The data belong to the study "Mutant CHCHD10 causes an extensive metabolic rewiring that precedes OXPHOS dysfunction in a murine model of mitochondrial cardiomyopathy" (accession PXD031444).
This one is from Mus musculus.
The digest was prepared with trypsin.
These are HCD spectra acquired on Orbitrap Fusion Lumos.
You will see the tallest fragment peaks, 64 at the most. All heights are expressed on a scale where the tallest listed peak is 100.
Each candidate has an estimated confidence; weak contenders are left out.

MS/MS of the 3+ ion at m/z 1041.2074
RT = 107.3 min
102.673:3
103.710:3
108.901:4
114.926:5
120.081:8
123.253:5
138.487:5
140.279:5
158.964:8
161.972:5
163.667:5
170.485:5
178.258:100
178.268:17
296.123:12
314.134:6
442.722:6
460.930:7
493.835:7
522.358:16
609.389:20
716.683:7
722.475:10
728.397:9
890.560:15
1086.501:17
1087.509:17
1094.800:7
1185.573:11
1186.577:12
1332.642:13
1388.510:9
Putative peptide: (+304.21)-EFFQDDVFPDTAVTWEPALSAK(+304.21), 90%
Mods: a TMTpro tag on the N-terminus and a TMTpro tag on K22
Theoretical neutral mass: 3120.5941 Da
Mass error: +2.0 ppm
Share of listed intensity explained: 44%
Backbone bonds with an ion: 8 of 21
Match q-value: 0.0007
Protein: Coronin-7 (Coro7, Q9D2V7)
Position in protein: 818-839
Peak identities:
m/z 120.081: immonium F
m/z 296.123: int. PDT-H2O
m/z 314.134: int. PDT
m/z 522.358: y(2)
m/z 609.389: y(3)
m/z 722.475: y(4)
m/z 728.397: b(3)
m/z 890.560: y(6)
m/z 1086.501: b(6)
m/z 1087.509: b(6) isotope
m/z 1185.573: b(7)
m/z 1186.577: b(7) isotope
m/z 1332.642: b(8)